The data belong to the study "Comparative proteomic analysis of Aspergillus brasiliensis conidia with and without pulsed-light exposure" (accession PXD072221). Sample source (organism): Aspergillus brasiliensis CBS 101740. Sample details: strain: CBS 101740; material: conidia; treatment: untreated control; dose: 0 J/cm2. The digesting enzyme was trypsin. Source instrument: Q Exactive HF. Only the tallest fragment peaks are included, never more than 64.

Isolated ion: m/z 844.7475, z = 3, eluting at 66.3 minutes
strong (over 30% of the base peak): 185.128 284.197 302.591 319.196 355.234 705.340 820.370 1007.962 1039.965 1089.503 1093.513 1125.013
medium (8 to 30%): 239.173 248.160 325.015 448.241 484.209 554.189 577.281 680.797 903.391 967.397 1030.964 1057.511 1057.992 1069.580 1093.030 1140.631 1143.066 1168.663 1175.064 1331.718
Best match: LAVAVGSLRDSVYSFM(+15.99)DGAEEATK (secure)
Modified residues: oxidation on M16
Elemental formula: C109H174N28O39S
Calculated monoisotopic mass: 2531.2214 Da
Mass error: -0.3 ppm
Bond coverage: 14 of 23
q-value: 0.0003
Protein: Nephrocystin 3-like N-terminal domain-containing protein (ASPBRDRAFT_162737, A0A1L9U5M6)
Protein positions: 83-106
Taxon: Aspergillus brasiliensis
Precursor neutral mass: 2531.221 Da
What each peak is:
b2: 185.128
b3: 284.197
y7: 705.340
b4: 355.234
y19-CH4SO^2+: 1007.962
y19^2+: 1039.965
y21^2+: 1125.013
y8: 820.370
y20^2+: 1089.503
y3: 319.196
y9: 967.397
y2: 248.160
b12: 1168.663
y4: 448.241
y5: 577.281
b11: 1069.580
y19-H2O^2+: 1030.964
b13: 1331.718
y9^2+: 484.209